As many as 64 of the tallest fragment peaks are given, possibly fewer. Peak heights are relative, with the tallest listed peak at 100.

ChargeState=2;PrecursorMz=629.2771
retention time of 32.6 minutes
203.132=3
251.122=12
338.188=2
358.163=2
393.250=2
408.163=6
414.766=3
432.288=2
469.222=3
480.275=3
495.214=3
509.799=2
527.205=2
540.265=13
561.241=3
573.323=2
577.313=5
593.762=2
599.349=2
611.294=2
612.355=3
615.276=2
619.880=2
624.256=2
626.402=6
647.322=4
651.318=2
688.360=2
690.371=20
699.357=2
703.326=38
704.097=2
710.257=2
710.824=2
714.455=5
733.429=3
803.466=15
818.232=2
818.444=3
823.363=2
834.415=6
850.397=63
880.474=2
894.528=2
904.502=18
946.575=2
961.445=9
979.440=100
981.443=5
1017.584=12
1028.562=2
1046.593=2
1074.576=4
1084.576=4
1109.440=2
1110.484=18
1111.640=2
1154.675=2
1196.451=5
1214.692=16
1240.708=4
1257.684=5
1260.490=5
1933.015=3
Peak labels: 338.188 is y2 +YR; 469.222 is y3 +M; 540.265 is y4 +A; 703.326 is y5 +Y; 850.397 is y6 +F; 979.440 is y7 +E; 1110.484 is y8 +M; 408.163 is b3 +FME; 961.445 is y7-H2O; 251.122 is a2
Match: FMEFYAMYR
Confidence in the match: 99%
Other possibilities: none
PTMs: none | Calculated monoisotopic mass: 1256.5358 Da | Bond coverage: 7 of 8 | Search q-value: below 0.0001 | Measured neutral mass: 1256.540 Da | Residues the ladder does not order: Y8-R9

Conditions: Origin (species): Phytophthora nicotianae. Experimental condition: material: zoospore flagella membrane fraction; time: zoospore stage; medium: V8 liquid medium, then 2% water agar for 7 days, zoospores released in water; extract: membrane-enriched (Mem-PER), SDS-PAGE gel band in-gel tryptic digest. The proteins had been digested by trypsin. Note that the instrument was timsTOF Pro.